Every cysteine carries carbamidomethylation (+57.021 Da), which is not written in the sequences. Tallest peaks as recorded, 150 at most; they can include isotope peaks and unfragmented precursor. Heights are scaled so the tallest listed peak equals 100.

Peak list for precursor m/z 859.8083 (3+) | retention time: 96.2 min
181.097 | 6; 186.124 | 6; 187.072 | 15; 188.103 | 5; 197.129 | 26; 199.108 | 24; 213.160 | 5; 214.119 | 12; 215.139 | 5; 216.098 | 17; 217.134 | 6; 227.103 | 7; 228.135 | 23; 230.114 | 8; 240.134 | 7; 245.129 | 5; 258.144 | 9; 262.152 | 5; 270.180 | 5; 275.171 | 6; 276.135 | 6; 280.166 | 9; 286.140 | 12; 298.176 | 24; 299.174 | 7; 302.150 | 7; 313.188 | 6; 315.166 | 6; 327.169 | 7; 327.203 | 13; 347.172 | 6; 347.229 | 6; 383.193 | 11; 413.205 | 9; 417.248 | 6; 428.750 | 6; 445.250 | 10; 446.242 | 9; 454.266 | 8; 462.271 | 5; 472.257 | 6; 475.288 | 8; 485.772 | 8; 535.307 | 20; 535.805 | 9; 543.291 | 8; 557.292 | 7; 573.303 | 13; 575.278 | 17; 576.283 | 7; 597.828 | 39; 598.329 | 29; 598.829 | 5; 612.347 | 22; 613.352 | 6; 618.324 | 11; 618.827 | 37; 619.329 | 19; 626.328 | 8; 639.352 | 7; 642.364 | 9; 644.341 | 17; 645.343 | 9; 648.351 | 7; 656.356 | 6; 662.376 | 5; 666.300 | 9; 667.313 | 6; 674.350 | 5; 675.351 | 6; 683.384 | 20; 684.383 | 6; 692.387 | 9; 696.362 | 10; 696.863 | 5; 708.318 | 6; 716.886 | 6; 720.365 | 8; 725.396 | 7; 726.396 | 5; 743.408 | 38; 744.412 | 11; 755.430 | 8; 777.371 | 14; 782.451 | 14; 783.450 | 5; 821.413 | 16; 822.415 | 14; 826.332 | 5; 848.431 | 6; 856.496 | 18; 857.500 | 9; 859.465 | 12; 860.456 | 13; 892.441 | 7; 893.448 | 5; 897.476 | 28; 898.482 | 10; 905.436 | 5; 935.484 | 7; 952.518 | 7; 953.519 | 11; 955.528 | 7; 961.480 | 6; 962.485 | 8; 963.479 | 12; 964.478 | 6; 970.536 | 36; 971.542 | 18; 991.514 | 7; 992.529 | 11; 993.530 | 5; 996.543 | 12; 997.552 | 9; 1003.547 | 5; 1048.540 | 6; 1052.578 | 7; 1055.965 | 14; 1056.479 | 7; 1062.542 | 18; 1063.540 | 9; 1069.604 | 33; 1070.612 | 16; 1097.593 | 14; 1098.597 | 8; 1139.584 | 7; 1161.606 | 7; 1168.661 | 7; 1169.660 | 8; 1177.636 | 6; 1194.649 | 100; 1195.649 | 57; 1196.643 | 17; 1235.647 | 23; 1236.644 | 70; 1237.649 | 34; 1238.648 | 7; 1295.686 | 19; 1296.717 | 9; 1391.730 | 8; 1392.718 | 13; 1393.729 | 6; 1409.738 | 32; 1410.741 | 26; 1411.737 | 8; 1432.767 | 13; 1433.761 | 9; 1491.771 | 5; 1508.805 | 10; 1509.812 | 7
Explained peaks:
  181.097 b2-H2O
  186.124 internal NV-CO
  188.103 internal NT-CO
  197.129 internal PV
  199.108 b2
  213.160 internal VL
  214.119 internal NV
  216.098 internal NT
  228.135 internal LN
  270.180 a3
  276.135 internal FQ
  280.166 b3-H2O
  298.176 b3
  299.174 internal QAV
  313.188 internal NVV
  315.166 internal VNT
  327.203 internal VLN
  347.172 internal FQA
  347.229 y3
  413.205 internal PTVD
  446.242 internal VFQA
  472.257 internal PVFQ
  475.288 y4
  543.291 internal PVFQA
  573.303 b5
  597.828 y11++
  598.329 y11++ iso1
  598.829 y11++ iso2
  612.347 y5
  613.352 y5 iso1
  626.328 b6-H2O
  639.352 y12-H2O++
  642.364 internal PVFQAV
  644.341 b6
  645.343 b6 iso1
  648.351 y12++
  683.384 y6
  684.383 y6 iso1
  696.362 y13-H2O++
  696.863 y13-H2O++ iso1
  725.396 b7-H2O
  726.396 b7-H2O iso1
  743.408 b7
  744.412 b7 iso1
  782.451 y7
  783.450 y7 iso1
  856.496 b8
  857.500 b8 iso1
  897.476 y8
  898.482 y8 iso1
  952.518 b9-H2O
  970.536 b9
  971.542 b9 iso1
  996.543 y9
  997.552 y9 iso1
  1052.578 b10-NH3
  1069.604 b10
  1070.612 b10 iso1
  1097.593 y10
  1098.597 y10 iso1
  1194.649 y11
  1195.649 y11 iso1
  1196.643 y11 iso2
  1295.686 y12
  1391.730 y13-H2O
  1392.718 y13-NH3
  1393.729 y13-NH3 iso1
  1409.738 y13
  1410.741 y13 iso1
  1411.737 y13 iso2
  1491.771 y14-NH3
  1508.805 y14
  1509.812 y14 iso1
Peptide matches:
- TPVFQAVLNVVNTPTVDVAHQSLK (0.60)
- PTVFQAVLNVVNTPTVDVAHQSLK (0.35)
Two adjacent residues could be the other way round.
Neutral mass: 2576.403 Da
Another precursor seems to contribute: EGVPVPFGIFVGQDQK, charge 2, m/z 858.95; its peaks: b2 187.072, y2 275.171, b3 286.140, b4 383.193, y5 575.278, y6 674.350, y7 821.413, y9 991.514, y11 1235.647

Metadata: The sample analysed here came from Myxococcus xanthus DK 1622. Sample conditions: strain: DK1622 derivative. Proteins were cut into peptides with trypsin. Acquisition instrument: Q Exactive.